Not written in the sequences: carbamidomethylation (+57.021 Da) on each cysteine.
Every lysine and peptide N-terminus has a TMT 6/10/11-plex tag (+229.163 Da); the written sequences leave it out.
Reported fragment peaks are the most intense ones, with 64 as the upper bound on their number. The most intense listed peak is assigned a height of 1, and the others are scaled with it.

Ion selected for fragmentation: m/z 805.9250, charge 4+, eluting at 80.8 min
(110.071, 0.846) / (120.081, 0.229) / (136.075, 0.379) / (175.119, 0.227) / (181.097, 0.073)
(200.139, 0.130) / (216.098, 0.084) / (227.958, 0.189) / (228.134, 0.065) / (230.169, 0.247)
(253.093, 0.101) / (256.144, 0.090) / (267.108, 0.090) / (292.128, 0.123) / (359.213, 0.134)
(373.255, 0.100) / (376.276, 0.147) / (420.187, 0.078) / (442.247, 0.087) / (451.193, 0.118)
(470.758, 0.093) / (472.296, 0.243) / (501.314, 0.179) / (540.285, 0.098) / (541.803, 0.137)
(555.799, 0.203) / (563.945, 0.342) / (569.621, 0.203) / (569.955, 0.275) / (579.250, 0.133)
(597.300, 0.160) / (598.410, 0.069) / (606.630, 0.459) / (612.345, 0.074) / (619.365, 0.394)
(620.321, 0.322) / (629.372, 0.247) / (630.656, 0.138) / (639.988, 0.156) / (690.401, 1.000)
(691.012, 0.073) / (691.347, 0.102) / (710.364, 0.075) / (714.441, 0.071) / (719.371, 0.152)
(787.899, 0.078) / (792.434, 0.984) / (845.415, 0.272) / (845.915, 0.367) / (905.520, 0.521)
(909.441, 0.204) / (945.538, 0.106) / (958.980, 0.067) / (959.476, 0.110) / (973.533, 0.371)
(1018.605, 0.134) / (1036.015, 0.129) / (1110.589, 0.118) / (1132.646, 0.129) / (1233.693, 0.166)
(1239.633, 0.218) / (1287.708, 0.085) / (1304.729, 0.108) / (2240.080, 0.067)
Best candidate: EIFAPWHEPTHDQVATNLIYQQVVR (firm, 99%)
Elemental formula: C145[13C]4H223N38[15N]O41 | Precursor mass error: +1.3 ppm | Protein: Myosin-VIIa (ck, Q9V3Z6) | Location: 1341-1365 | Taxon: Drosophila melanogaster | Order not fixed by the main ion series: P5-W6, P9-T10
Peak identities: y1 +R = 175.119, y3 +VV = 373.255, y4 +Q = 501.314, y5 +Q = 629.372, y6 +Y = 792.434, y7 +I = 905.520, y8 +L = 1018.605, y9 +N = 1132.646, y10 +T = 1233.693, y11 +A = 1304.729, b1 +E = 359.213, b2 +I = 472.296, b3 +F = 619.365, b4 +A = 690.401, b6 +PW = 973.533, b7 +H = 1110.589, b7²⁺ = 555.799, b8 +E = 1239.633, b8²⁺ = 620.321, b10²⁺ +PT = 719.371, b11²⁺ +H = 787.899, b12²⁺ +D = 845.415, b12³⁺ = 563.945, b13²⁺ +Q = 909.441, b13³⁺ = 606.630, b14²⁺ +V = 958.980, y5-NH3 = 612.345, y11-NH3 = 1287.708, b10-H2O²⁺ = 710.364, b16-H2O²⁺ = 1036.015, a6 = 945.538, internal QV-CO = 200.139, internal TN = 216.098, internal QV = 228.134, internal HD = 253.093, internal HE = 267.108, internal YQ = 292.128, internal YQQ = 420.187, internal PTHD = 451.193, internal PTHDQ = 579.250, immonium H = 110.071, immonium F = 120.081, immonium Y = 136.075, cleaved tag = 230.169, b12²⁺ iso1 = 845.915, b14²⁺ iso1 = 959.476

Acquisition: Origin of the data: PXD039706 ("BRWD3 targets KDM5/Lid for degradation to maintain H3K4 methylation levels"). The origin of the sample is Drosophila melanogaster. The sample: material: embryos; time: 18-24 h after egg laying; extract: anti-HA immunoprecipitation; mixed conditions: BRWD3-HA IP and Oregon-R control IP, 3 replicates each. Digestion of the proteins employed trypsin. Spectra were recorded on Orbitrap Fusion using HCD fragmentation.